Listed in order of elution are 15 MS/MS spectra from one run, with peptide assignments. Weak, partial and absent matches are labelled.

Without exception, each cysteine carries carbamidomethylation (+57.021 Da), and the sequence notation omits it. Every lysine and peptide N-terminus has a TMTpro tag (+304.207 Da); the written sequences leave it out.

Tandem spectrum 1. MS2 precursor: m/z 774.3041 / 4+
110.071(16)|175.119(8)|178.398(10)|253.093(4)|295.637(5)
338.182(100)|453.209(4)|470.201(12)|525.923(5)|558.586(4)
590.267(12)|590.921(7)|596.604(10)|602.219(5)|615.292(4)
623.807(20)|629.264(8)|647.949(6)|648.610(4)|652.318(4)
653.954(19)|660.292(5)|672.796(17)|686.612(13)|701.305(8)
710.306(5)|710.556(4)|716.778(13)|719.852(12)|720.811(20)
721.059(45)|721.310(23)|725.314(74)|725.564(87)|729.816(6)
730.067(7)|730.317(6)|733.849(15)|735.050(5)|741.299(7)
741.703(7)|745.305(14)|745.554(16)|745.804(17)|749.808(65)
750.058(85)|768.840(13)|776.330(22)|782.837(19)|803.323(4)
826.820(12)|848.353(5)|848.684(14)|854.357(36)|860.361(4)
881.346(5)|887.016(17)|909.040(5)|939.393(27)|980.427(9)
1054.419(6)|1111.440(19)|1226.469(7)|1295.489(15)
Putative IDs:
* RNS(ph)DRSEDGYHS(ph)DGDYGEHDYR (55%)
* RNSDRS(ph)EDGYHS(ph)DGDYGEHDYR (40%)
Too few site-determining ions to place the modification firmly.
Protein: RNA-binding protein 5 (RBM5, P52756)
Position in protein: 67-88
Fragment assignments (first sequence):
110.071,immonium H
175.119,y1
253.093,internal-HD
295.637,y4(2+)
338.182,y2
453.209,y3
470.201,y7(2+)
590.267,y4
623.807,b8-98(2+)
652.318,b9-98(2+)
672.796,b8(2+)
701.305,b9(2+)
716.778,y12-98(2+)
733.849,b10-98(2+)
749.808,parent-98(4+)
750.058,parent-98(4+) iso1
776.330,y6
782.837,b10(2+)
826.820,y14-98(2+)
939.393,y7
1054.419,y8
1111.440,y9
1226.469,y10
1295.489,y11-98

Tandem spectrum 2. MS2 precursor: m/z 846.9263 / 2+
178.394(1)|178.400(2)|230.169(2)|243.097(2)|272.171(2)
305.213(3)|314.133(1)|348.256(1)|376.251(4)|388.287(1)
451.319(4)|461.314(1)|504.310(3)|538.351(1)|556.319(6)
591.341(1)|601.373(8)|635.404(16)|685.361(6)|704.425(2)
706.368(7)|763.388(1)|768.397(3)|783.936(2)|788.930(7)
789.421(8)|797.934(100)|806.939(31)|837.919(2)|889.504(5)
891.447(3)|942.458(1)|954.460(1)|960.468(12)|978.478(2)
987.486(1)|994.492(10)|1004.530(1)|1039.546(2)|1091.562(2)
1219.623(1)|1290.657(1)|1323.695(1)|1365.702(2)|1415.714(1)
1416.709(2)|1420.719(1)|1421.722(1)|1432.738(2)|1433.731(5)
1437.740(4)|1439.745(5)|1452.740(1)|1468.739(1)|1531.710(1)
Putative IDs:
* AQSDGQS(ph)PSK (99%)
Calculated monoisotopic mass: 1691.8377 Da
Intensity explained: 57%
Protein: A-kinase anchor protein 9 (AKAP9, Q99996)
Position in protein: 25-34
Residues whose order the peaks leave open: none
Fragment assignments:
305.213,cleaved tag
348.256,a1
376.251,b1
451.319,y1
504.310,b2
538.351,y2
591.341,b3
635.404,y3
704.425,y4-98
706.368,b4
763.388,b5
797.934,parent-98(2+)
837.919,parent-18(2+)
889.504,y6-98
891.447,b6
960.468,b7-98
987.486,y6
1004.530,y7-98
1091.562,y8-98
1219.623,y9-98

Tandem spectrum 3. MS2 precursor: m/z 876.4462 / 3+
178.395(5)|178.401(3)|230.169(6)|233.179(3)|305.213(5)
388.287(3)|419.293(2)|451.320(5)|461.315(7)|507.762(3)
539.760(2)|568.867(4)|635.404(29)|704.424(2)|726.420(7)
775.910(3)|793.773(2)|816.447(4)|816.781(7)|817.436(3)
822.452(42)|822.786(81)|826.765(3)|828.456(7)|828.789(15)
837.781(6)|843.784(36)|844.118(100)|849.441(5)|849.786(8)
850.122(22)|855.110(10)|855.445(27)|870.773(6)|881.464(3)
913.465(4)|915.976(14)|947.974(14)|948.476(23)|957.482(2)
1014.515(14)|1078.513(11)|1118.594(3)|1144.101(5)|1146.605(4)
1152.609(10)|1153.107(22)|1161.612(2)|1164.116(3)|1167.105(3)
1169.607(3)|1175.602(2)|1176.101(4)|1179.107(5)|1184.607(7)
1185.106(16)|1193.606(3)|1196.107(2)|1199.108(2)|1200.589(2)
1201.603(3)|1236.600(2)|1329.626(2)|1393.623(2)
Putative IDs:
* RPM(ox)EEDGEEKS(ph)PSK (90%)
Calculated monoisotopic mass: 2626.3131 Da
Intensity explained: 47%
Protein: Interleukin enhancer-binding factor 3 (ILF3, Q12906)
Position in protein: 372-385
Residues whose order the peaks leave open: P2-D6, G7-E9, P12-S13
Fragment assignments:
305.213,cleaved tag
451.320,y1
461.315,b1
539.760,b6(2+)
568.867,y5-98(2+)
635.404,y3
704.424,y4-98
726.420,y8-98(2+)
843.784,parent-98(3+)
844.118,parent-98(3+) iso1
855.110,parent-64(3+)
855.445,parent-64(3+) iso1
870.773,parent-17(3+)
913.465,b10(2+)
947.974,b11-98(2+)
948.476,b11-98(2+) iso1
1014.515,b6-64
1078.513,b6
1329.626,b9-64
1393.623,b9

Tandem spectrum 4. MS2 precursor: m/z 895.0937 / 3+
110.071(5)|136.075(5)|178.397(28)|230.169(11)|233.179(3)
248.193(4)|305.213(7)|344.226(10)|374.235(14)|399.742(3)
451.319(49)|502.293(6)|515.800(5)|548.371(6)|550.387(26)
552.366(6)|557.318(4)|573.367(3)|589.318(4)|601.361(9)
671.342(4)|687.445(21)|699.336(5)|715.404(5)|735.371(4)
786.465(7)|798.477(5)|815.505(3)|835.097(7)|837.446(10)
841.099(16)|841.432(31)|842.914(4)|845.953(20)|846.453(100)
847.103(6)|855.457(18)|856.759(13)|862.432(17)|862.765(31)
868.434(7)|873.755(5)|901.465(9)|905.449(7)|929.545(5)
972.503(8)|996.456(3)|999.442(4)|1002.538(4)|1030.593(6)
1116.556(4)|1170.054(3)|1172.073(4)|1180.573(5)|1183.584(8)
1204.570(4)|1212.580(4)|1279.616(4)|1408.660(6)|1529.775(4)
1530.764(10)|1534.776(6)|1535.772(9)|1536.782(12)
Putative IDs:
* S(ph)QVNGEAGSYEM(ox)TNQHVK (99%)
Calculated monoisotopic mass: 2682.2606 Da
Intensity explained: 42%
Protein: CTD small phosphatase-like protein 2 (CTDSPL2, Q05D32)
Position in protein: 104-121
Residues whose order the peaks leave open: S1-V3, N4-E6, A7-S9, Y10-E11
Fragment assignments:
110.071,immonium H
136.075,immonium Y
305.213,cleaved tag
344.226,y3(2+)
399.742,y4-17(2+)
451.319,y1
502.293,b2-98
515.800,y6(2+)
550.387,y2
557.318,y7-64(2+)
589.318,y7(2+)
601.361,b3-98
671.342,a3
687.445,y3
699.336,b3
715.404,b4-98
735.371,y9(2+)
798.477,y4-17
815.505,y4
842.914,y12(2+)
862.432,parent-98(3+)
862.765,parent-98(3+) iso1
873.755,parent-64(3+)
901.465,b6-98
929.545,y5
972.503,b7-98
999.442,b6
1030.593,y6
1116.556,b9-98
1279.616,b10-98
1408.660,b11-98

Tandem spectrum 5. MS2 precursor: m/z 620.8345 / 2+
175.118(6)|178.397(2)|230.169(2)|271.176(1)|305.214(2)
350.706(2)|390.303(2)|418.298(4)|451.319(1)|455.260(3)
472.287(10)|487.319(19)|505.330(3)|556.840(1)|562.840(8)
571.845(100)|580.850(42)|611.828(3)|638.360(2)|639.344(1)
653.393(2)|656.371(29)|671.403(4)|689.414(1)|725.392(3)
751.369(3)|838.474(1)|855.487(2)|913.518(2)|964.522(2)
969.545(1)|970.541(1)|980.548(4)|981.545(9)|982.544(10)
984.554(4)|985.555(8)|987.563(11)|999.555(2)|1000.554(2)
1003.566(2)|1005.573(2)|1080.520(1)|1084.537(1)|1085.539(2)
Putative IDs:
* LS(ph)PSPSLR (99%)
Calculated monoisotopic mass: 1239.6549 Da
Intensity explained: 60%
Protein: Zinc finger CCCH domain-containing protein 13 (ZC3H13, Q5T200)
Position in protein: 206-213
Residues whose order the peaks leave open: P3-S4, P5-L7
Fragment assignments:
175.118,y1
271.176,y2-17
305.214,cleaved tag
390.303,a1
418.298,b1
455.260,y4-17
472.287,y4
487.319,b2-98
571.845,parent-98(2+)
611.828,parent-18(2+)
638.360,y6-18
639.344,y6-17
656.371,y6
671.403,b4-98
725.392,y7-98
751.369,b4-18
855.487,b6-98

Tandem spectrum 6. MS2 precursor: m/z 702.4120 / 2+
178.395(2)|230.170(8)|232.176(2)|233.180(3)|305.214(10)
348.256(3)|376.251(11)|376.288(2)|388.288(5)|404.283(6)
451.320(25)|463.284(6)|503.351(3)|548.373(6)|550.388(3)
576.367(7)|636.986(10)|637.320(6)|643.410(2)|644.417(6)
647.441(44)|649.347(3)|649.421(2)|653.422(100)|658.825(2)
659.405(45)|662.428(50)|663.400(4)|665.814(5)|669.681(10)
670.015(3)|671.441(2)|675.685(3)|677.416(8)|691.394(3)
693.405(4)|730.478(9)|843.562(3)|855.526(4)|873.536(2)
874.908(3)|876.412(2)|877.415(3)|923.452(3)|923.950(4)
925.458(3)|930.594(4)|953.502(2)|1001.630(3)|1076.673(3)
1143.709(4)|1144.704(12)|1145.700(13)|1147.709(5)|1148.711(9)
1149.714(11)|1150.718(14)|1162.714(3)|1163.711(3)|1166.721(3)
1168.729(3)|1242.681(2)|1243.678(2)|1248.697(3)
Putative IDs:
* ASLT(ph)PVK (65%)
* ASIT(ph)PVK (35%)
Mass alone cannot separate the I and L versions.
Fragment assignments (first sequence):
305.214,cleaved tag
348.256,a1
376.251,b1
451.320,y1
463.284,b2
548.373,a3
550.388,y2
576.367,b3
647.441,y3
653.422,parent-98(2+)
659.405,b4-98
693.405,parent-18(2+)
730.478,y4-98
843.562,y5-98
855.526,b6-98
930.594,y6-98
953.502,b6

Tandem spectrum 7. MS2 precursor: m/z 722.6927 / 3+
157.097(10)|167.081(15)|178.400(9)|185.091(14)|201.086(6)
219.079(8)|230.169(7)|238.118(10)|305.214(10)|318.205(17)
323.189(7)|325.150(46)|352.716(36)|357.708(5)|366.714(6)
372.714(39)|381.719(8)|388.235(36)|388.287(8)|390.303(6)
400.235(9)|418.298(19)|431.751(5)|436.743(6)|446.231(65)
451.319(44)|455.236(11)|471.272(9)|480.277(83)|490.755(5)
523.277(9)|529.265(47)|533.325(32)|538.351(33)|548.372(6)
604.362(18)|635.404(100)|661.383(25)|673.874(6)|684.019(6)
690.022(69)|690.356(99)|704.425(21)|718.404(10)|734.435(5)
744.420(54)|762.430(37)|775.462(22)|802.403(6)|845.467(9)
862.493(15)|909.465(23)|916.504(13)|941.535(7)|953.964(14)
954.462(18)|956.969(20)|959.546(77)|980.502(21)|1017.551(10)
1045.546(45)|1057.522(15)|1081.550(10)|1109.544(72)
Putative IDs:
* IDAGTM(ox)AEPSAS(ph)PSK (99%)
Calculated monoisotopic mass: 2165.0572 Da
Intensity explained: 66%
Protein: Uncharacterized protein C9orf40 (C9orf40, Q8IXQ3)
Position in protein: 58-72
Residues whose order the peaks leave open: P9-A11
Fragment assignments:
157.097,internal-PS-28
167.081,internal-PS-18
185.091,internal-PS
201.086,internal-AE
219.079,internal-M(ox)A
305.214,cleaved tag
318.205,y3(2+)
352.716,y4-98(2+)
388.235,y5-98(2+)
390.303,a1
418.298,b1
431.751,y6-98(2+)
451.319,y1
480.277,y7-98(2+)
529.265,y7(2+)
533.325,b2
538.351,y2
604.362,b3
635.404,y3
661.383,b4
704.425,y4-98
734.435,a5
744.420,b5-18
762.430,b5
775.462,y5-98
802.403,y4
845.467,b6-64
862.493,y6-98
909.465,b6
916.504,b7-64
959.546,y7-98
980.502,b7
1045.546,b8-64
1057.522,y7
1081.550,a8
1109.544,b8

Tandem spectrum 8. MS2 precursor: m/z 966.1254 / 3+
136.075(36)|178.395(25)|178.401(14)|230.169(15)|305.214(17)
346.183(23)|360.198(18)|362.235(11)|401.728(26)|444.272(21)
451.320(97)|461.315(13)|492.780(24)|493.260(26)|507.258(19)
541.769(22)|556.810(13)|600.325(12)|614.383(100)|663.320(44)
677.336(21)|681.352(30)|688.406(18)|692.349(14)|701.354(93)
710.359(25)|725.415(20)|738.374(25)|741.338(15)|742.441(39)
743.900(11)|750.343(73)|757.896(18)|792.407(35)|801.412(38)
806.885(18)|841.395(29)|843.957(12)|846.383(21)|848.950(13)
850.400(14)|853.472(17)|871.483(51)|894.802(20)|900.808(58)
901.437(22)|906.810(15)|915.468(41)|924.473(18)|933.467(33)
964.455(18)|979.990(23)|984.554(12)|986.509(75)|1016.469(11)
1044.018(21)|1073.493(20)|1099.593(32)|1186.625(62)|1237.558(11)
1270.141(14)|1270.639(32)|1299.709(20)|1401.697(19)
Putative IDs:
* RTGS(ph)NIS(ph)GASSDISLDEQYK (70%)
* RT(ph)GSNIS(ph)GASSDISLDEQYK (15%)
Too few site-determining ions to place the modification firmly.
Protein: Oxysterol-binding protein 1 (OSBP, P22059)
Position in protein: 376-395
Fragment assignments (first sequence):
136.075,immonium Y
305.214,cleaved tag
401.728,b5-98(2+)
451.320,y1
461.315,b1
507.258,b6(2+)
541.769,b7-98(2+)
614.383,y2
688.406,b4-98
725.415,y3-17
742.441,y3
750.343,b12-98(2+)
806.885,b13-98(2+)
850.400,b14-98(2+)
853.472,y4-18
871.483,y4
933.467,parent-98(3+)
964.455,b16-98(2+)
986.509,y5
1099.593,y6
1186.625,y7
1299.709,y8

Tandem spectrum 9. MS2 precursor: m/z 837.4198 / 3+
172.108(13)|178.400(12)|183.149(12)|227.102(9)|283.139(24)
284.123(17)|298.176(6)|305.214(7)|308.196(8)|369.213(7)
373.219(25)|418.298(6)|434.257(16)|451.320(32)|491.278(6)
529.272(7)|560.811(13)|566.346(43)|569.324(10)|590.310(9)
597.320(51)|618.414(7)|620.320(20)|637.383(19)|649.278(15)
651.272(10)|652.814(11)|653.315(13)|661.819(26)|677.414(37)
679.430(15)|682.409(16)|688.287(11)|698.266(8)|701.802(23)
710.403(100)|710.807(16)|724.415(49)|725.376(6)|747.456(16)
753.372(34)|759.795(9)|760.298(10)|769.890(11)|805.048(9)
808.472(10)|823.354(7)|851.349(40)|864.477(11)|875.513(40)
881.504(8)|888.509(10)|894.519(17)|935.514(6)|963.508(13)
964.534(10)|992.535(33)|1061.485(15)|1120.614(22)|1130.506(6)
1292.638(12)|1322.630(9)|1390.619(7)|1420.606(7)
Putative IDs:
* SS(ph)EYPISQNPEGLSADK (65%)
* S(ph)SEYPISQNPEGLSADK (25%)
Too few site-determining ions to place the modification firmly.
Protein: Breast cancer type 1 susceptibility protein (BRCA1, P38398)
Position in protein: 1460-1476
Fragment assignments (first sequence):
284.123,internal-PEG
298.176,internal-PIS
305.214,cleaved tag
451.320,y1
560.811,y8(2+)
566.346,y2
590.310,b3-98
637.383,y3
688.287,b3
724.415,y4
725.376,y11(2+)
753.372,b4-98
823.354,a4
851.349,b4
894.519,y6
963.508,b6-98
1061.485,b6
1120.614,y8
1130.506,b7-18
1292.638,b9-98
1390.619,b9

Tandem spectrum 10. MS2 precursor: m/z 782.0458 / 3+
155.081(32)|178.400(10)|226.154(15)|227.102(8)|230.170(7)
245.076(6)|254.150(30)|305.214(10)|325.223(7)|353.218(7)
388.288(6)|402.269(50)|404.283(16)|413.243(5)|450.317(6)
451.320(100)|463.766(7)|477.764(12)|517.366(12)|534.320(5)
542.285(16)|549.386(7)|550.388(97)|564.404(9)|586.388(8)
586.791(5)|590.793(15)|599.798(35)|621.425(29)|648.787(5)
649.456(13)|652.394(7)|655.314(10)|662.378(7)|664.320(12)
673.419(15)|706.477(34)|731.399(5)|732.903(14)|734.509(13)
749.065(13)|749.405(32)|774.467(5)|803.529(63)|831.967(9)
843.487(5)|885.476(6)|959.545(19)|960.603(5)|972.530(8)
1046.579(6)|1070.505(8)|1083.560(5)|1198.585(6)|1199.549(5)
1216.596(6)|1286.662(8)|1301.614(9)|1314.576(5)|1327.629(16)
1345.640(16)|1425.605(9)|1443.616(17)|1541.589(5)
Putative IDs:
* VLS(ph)STS(ph)EEDEPGVVK (55%)
* VLSS(ph)TS(ph)EEDEPGVVK (30%)
* VLSST(ph)S(ph)EEDEPGVVK (10%)
Too few site-determining ions to place the modification firmly.
Protein: Nuclear receptor coactivator 7 (NCOA7, Q8NI08)
Position in protein: 206-220
Fragment assignments (first sequence):
155.081,internal-PG
227.102,internal-EP
245.076,internal-ED
254.150,internal-PGV
305.214,cleaved tag
353.218,internal-PGVV
402.269,y5(2+)
404.283,b1
451.320,y1
517.366,b2
550.388,y2
586.388,b3-98
649.456,y3
673.419,b4-98
706.477,y4
774.467,b5-98
803.529,y5
1070.505,b7-98
1199.549,b8-98
1314.576,b9-98
1443.616,b10-98
1541.589,b10

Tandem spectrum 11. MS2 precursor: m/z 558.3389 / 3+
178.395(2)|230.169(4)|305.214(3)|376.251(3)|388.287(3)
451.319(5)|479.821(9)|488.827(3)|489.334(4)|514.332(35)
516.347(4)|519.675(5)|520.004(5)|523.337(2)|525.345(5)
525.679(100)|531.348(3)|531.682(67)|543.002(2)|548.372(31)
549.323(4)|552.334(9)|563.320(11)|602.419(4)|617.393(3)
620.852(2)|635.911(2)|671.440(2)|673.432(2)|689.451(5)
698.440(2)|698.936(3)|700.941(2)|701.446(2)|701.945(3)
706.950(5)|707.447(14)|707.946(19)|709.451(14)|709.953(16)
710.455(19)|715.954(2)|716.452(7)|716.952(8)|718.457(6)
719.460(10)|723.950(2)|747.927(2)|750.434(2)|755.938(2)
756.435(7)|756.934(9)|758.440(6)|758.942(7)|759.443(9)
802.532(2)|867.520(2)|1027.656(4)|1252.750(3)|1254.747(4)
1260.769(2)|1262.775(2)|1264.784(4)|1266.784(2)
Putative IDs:
* ALLSLRS(ph)PK (99%)
Calculated monoisotopic mass: 1671.9934 Da
Intensity explained: 43%
Protein: Melanoma-associated antigen D2 (MAGED2, Q9UNF1)
Position in protein: 241-249
Residues whose order the peaks leave open: none
Fragment assignments:
305.214,cleaved tag
376.251,b1
451.319,y1
479.821,b6(2+)
489.334,b2
514.332,b7-98(2+)
525.679,parent-98(3+)
531.348,y2-17
548.372,y2
552.334,parent-18(3+)
563.320,b7(2+)
602.419,b3
617.393,y3-98
671.440,b4-18
689.451,b4
802.532,b5
1027.656,b7-98

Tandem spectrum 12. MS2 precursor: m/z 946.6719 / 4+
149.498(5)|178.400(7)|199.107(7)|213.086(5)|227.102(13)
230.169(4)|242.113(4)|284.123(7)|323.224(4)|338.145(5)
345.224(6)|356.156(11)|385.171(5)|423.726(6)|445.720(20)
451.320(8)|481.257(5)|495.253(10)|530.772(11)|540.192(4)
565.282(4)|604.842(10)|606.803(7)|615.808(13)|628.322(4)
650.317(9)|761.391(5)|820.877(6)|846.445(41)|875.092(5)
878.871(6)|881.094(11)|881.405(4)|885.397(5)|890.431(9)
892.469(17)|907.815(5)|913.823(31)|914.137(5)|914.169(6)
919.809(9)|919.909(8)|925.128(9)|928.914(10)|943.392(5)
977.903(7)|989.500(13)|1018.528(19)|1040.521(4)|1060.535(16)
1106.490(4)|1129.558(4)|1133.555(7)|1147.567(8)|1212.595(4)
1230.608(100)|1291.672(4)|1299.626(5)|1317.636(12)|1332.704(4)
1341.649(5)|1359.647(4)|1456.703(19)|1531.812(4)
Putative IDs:
* DHGFEVASTS(ph)PEDESPGSNPEPDATPFQEGLR (70%)
* DHGFEVAST(ph)SPEDESPGSNPEPDATPFQEGLR (10%)
* DHGFEVAS(ph)TSPEDESPGSNPEPDATPFQEGLR (5%)
Too few site-determining ions to place the modification firmly.
Protein: Caspase-9 (CASP9, P55211)
Position in protein: 293-324
Fragment assignments (first sequence):
199.107,internal-TP
213.086,internal-PD
227.102,internal-PE
242.113,internal-SPG
284.123,internal-PDA
345.224,y3
356.156,internal-PGSN
385.171,internal-PDAT
423.726,y7(2+)
445.720,b5(2+)
495.253,b6(2+)
530.772,b7(2+)
565.282,b8-18(2+)
606.803,y11-18(2+)
615.808,y11(2+)
761.391,b4
820.877,y15-17(2+)
846.445,y7
878.871,b13(2+)
890.431,b5
943.392,b14(2+)
977.903,b15-18(2+)
989.500,b6
1018.528,y9
1060.535,b7
1129.558,b8-18
1133.555,y10
1147.567,b8
1212.595,y11-18
1230.608,y11
1317.636,b10-98
1341.649,y12-18
1359.647,y12
1456.703,y13

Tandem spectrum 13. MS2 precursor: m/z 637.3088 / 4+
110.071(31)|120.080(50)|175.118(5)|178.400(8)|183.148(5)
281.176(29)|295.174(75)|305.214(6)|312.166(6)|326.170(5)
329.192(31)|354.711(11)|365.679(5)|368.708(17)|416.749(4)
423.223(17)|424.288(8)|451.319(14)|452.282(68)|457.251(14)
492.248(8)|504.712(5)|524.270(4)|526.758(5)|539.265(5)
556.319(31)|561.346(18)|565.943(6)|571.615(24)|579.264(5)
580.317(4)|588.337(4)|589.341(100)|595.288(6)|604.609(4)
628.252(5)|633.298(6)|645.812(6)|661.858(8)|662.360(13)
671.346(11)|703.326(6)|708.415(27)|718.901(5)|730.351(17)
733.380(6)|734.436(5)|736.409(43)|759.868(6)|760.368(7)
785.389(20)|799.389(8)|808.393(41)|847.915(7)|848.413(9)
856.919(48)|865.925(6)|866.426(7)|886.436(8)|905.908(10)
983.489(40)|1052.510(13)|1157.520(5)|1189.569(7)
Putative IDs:
* FHFPPLDTHS(ph)PTNDVQPGR (99%)
Calculated monoisotopic mass: 2545.2076 Da
Intensity explained: 77%
Protein: ETS translocation variant 3 (ETV3, P41162)
Position in protein: 150-168
Residues whose order the peaks leave open: P4-S10, P17-G18
Fragment assignments:
110.071,immonium H
120.080,immonium F
175.118,y1
295.174,b2(2+)
305.214,cleaved tag
312.166,y3-17
326.170,internal-PLD
329.192,y3
368.708,b3(2+)
423.223,internal-PPLD
424.288,a1
452.282,b1
457.251,y4
492.248,y9(2+)
524.270,internal-PPLDT
526.758,y10-98(2+)
556.319,y5
561.346,a2
589.341,b2
595.288,y11-98(2+)
645.812,y12-98(2+)
671.346,y6
703.326,y13-98(2+)
708.415,a3
733.380,b10-98(2+)
736.409,b3
759.868,y14-98(2+)
760.368,y14-98(2+) iso1
785.389,y7
808.393,y15-98(2+)
856.919,y16-98(2+)
886.436,y8
905.908,y16(2+)
983.489,y9
1052.510,y10-98
1189.569,y11-98

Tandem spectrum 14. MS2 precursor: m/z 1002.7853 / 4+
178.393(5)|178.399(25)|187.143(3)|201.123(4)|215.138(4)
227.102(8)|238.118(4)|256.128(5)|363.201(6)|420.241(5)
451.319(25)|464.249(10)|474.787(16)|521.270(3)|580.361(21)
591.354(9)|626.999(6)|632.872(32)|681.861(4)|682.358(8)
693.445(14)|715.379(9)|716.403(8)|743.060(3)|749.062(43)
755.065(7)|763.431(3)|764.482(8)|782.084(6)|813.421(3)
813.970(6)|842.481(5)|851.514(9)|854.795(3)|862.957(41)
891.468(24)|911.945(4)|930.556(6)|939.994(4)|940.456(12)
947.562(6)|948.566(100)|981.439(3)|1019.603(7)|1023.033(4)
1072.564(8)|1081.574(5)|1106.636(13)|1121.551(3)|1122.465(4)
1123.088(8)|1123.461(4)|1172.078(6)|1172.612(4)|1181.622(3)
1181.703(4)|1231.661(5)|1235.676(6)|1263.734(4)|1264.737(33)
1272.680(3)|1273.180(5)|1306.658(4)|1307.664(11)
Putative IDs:
* DSELKT(ph)PPS(ph)VGPPSVTVVTLESAPSALEK (95%)
Calculated monoisotopic mass: 4007.0978 Da
Intensity explained: 66%
Protein: Msx2-interacting protein (SPEN, Q96T58)
Position in protein: 1628-1656
Residues whose order the peaks leave open: S2-K5, P7-V10, P12-L20
Fragment assignments:
187.143,internal-TL-28
201.123,internal-VT
215.138,internal-TL
238.118,internal-SAP-18
256.128,internal-SAP
420.241,b1
451.319,y1
474.787,y6(2+)
580.361,y2
591.354,b5(2+)
632.872,b6-98(2+)
681.861,b6(2+)
693.445,y3
716.403,y11-18(2+)
764.482,y4
813.421,b9-98(2+)
851.514,y5
862.957,b10-98(2+)
891.468,b11-98(2+)
911.945,b10(2+)
930.556,y6-18
939.994,b12-98(2+)
940.456,b11(2+)
948.566,y6
1019.603,y7
1081.574,b15-98(2+)
1106.636,y8
1121.551,b15-18(2+)
1172.078,b16-18(2+)
1181.622,b17-98(2+)
1181.703,b5
1235.676,y9
1264.737,b6-98

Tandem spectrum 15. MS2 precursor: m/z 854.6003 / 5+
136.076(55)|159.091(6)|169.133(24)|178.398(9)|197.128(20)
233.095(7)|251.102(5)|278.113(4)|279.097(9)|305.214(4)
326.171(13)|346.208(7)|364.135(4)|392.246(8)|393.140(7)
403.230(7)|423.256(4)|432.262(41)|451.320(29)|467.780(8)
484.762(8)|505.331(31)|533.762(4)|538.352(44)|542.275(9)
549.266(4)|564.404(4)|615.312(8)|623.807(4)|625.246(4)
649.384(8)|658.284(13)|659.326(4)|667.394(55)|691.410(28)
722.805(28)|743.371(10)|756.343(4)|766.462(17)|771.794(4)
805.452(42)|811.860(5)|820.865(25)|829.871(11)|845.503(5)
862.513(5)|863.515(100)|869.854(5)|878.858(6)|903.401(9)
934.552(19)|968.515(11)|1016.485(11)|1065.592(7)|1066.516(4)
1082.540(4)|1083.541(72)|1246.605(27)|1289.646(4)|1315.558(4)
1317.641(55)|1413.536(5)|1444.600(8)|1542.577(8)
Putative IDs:
* SLWNYDYAPPPPPEQCLS(ph)DDEITMMAPVESK (55%)
* SLWNYDYAPPPPPEQCLSDDEIT(ph)MMAPVESK (40%)
Too few site-determining ions to place the modification firmly.
Protein: Transcription initiation factor TFIID subunit 1 (TAF1, P21675)
Position in protein: 311-341
Fragment assignments (first sequence):
136.076,immonium Y
159.091,immonium W
169.133,internal-PV-28
197.128,internal-PV
233.095,internal-TM
251.102,internal-YD-28
278.113,internal-NY
279.097,internal-YD
305.214,cleaved tag
326.171,internal-PVE
364.135,internal-TMM
392.246,b1
393.140,internal-NYD
423.256,y5-18(2+)
432.262,y5(2+)
451.320,y1
467.780,y6(2+)
505.331,b2
538.352,y2
549.266,internal-PPPEQ
615.312,internal-PPPPPE
649.384,y3-18
667.394,y3
691.410,b3
766.462,y4
805.452,b4
845.503,y5-18
863.515,y5
934.552,y6
968.515,b5
1065.592,y7
1066.516,b6-17
1083.541,b6
1246.605,b7
1289.646,a8
1317.641,b8

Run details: The sample was taken from Homo sapiens. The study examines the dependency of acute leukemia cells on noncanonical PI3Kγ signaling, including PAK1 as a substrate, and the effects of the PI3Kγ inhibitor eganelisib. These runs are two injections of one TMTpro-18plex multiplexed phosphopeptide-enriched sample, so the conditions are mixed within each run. Conditions of this sample: extract: phosphopeptide enrichment (Fe-NTA). Enzymatic digestion was performed using trypsin. The spectra come from Orbitrap Fusion Lumos, and fragmentation was by HCD.